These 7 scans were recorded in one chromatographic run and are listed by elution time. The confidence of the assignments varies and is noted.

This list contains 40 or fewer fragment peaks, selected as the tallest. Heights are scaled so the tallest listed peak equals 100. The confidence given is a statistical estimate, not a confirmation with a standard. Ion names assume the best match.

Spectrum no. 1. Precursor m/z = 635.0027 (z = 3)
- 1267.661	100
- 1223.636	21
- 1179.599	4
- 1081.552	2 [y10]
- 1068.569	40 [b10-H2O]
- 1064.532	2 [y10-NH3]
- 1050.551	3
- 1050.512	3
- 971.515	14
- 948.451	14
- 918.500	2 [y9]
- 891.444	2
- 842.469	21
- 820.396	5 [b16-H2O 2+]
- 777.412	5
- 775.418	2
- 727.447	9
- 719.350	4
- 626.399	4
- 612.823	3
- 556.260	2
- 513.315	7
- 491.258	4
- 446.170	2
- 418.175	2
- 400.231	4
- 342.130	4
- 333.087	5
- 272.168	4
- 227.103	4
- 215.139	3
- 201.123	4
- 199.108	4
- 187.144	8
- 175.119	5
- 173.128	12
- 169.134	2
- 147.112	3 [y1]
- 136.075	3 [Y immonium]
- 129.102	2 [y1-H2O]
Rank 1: TGQTVVVHYTGTLENGVK, probability 60%
Probably co-isolated: TVPEDTLIQPR, charge 2, m/z 634.85; its peaks: y1 175.119, b2 201.123, y3 400.231, y4 513.315, y5 626.399, y6 727.447, y7 842.469, y8 971.515

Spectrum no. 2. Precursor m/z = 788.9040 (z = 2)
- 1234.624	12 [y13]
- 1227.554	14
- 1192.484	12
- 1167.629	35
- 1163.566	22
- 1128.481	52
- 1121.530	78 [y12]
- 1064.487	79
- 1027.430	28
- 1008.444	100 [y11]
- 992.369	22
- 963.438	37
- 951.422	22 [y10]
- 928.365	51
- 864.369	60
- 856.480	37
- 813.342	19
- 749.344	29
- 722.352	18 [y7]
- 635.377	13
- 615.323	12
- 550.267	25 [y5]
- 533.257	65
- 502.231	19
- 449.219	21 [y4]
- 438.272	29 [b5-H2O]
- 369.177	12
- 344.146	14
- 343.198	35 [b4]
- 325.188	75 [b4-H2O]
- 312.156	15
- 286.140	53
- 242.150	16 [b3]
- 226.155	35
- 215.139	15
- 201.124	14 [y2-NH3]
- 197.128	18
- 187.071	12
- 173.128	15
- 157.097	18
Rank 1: GAITIIGGGDTATC[Carbamidomethyl]AAK, probability 99%
Mods: carbamidomethylation on C14; Chemical formula: C65H113N19O24S; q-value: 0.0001; Order not shown by the fragments: G1-I3, G8-D10, T11-A12, C14-K17

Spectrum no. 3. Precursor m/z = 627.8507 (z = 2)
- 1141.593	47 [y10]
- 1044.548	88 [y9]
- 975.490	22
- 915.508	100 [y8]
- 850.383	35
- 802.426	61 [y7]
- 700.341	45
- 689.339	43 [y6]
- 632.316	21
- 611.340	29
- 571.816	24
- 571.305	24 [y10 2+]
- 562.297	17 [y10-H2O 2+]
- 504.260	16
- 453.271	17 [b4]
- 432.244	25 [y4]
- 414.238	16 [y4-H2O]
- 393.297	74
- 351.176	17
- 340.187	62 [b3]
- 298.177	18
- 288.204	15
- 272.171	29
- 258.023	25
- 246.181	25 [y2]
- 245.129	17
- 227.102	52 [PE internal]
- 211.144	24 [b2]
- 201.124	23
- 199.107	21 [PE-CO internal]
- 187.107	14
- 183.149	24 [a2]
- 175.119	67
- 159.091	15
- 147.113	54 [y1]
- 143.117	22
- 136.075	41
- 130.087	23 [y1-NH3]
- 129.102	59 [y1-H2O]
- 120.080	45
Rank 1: LPEILQEGEVK, probability 99%
Mods: none; Chemical formula: C56H95N13O19; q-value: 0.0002; Order not shown by the fragments: Q6-E7, G8-E9

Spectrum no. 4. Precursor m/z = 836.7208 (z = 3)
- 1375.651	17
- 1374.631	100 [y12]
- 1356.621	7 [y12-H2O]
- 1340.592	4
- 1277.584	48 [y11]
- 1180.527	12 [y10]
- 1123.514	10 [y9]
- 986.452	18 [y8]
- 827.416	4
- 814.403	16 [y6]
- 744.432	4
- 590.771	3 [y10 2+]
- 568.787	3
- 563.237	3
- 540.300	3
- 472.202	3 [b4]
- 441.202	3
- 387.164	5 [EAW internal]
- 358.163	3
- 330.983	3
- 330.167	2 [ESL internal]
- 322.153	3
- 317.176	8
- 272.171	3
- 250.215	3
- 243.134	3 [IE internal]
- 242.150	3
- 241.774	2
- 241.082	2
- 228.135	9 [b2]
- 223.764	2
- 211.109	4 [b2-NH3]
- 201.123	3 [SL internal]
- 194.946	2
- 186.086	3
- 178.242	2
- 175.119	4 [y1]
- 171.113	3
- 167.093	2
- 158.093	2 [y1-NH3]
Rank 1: VQEDIEAWYPPGHGDFYESLR, probability 90%
Mods: none; Chemical formula: C115H158N28O36; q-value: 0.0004; Order not shown by the fragments: V1-Q2, E3-D4, I5-Y9, G14-D15, F16-L20

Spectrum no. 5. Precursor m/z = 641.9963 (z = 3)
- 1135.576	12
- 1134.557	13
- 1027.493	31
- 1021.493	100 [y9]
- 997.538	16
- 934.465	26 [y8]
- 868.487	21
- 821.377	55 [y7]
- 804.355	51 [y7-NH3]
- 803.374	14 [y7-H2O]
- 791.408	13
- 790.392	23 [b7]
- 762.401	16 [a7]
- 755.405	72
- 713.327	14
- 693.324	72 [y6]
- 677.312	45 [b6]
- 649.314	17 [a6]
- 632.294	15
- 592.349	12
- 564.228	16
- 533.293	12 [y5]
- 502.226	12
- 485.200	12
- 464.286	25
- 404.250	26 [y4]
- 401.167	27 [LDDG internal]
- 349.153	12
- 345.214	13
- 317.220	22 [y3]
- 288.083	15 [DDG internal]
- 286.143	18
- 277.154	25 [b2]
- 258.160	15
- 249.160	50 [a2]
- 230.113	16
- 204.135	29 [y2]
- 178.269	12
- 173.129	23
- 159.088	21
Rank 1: IYLDDGLISLQC[Carbamidomethyl]ESIGK, probability 99%
Mods: carbamidomethylation on C12; Chemical formula: C84H138N20O29S; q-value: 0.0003; Order not shown by the fragments: I1-Y2, L3-G6, G16-K17

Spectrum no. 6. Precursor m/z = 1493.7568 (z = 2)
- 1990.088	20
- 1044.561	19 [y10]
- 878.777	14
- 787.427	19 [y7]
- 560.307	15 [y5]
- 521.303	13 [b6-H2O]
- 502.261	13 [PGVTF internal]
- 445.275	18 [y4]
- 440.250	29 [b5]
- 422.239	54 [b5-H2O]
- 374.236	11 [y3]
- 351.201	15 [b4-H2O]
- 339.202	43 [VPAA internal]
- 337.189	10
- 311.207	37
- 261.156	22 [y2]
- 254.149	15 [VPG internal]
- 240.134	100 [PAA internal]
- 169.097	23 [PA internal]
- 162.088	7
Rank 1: TVPAAVPGVTFLSGGQSEEDASVNLDAINK, probability 60%

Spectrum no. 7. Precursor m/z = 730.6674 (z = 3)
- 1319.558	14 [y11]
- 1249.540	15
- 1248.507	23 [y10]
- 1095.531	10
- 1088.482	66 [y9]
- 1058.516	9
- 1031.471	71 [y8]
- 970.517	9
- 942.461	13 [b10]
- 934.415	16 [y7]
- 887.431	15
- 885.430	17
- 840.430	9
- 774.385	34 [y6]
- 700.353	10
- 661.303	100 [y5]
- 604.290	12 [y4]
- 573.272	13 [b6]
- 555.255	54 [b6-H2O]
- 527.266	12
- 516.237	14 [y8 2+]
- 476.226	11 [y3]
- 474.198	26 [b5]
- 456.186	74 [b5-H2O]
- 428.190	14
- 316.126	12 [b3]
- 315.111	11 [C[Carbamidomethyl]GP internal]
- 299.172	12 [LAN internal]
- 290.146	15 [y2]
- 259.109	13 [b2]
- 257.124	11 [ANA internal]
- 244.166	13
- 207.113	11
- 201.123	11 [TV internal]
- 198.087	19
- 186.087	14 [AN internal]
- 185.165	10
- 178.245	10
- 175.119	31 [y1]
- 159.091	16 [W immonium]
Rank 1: [Gln->pyro-Glu]-QFGGTVLANAC[Carbamidomethyl]GPC[Carbamidomethyl]IGQWDR, probability 99%
Mods: cyclisation to pyroglutamate on the N-terminus, carbamidomethylation on C11 and carbamidomethylation on C14; Chemical formula: C94H140N28O29S2; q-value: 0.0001; Order not shown by the fragments: Q1-F2, G4-T5, L7-N9

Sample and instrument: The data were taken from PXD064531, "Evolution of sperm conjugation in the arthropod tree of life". Conditions of this sample: organism: Cuerna striata; material: spermatostyles (pooled from several males); extract: SDS-PAGE gel slice, in-gel tryptic digest; fraction: gel slice 3. The digest was prepared with trypsin. Spectra were acquired on Orbitrap Fusion Lumos.